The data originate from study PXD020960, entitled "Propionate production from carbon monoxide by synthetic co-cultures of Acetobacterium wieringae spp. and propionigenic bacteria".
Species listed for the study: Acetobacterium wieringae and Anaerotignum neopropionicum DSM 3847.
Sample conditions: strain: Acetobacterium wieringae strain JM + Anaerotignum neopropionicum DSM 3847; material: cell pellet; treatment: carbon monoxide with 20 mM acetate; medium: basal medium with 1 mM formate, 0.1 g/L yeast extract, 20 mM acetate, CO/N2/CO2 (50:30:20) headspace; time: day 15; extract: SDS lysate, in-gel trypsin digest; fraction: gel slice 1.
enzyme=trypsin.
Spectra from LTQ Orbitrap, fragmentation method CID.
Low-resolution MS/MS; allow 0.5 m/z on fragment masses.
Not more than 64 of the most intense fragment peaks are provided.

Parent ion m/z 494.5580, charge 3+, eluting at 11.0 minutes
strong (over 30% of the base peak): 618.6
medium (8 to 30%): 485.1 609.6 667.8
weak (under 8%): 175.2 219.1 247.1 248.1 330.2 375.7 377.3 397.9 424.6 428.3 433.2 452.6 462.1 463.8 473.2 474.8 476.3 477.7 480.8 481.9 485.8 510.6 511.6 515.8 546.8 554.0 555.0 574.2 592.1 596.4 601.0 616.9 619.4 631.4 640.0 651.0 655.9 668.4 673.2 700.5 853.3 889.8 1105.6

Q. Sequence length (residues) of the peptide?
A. Residue count: 12.

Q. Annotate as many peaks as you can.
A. 175.2 y1; 618.6 y10++; 667.8 y11++; 609.6 y10-H2O++

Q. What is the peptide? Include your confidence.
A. FVENQDRTDSDR
Probability correct: 99%
Close rivals: -

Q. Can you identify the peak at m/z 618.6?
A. The m/z 618.6 peak is y10++, meaning the last 10 residues (ENQDRTDSDR), charge 2+.

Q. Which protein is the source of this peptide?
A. Chemotaxis protein CheW (LNN31_11270, A0ABY6HAL1, Acetobacterium wieringae), residues 116 to 127 (not unique: other genes encoding it, 2).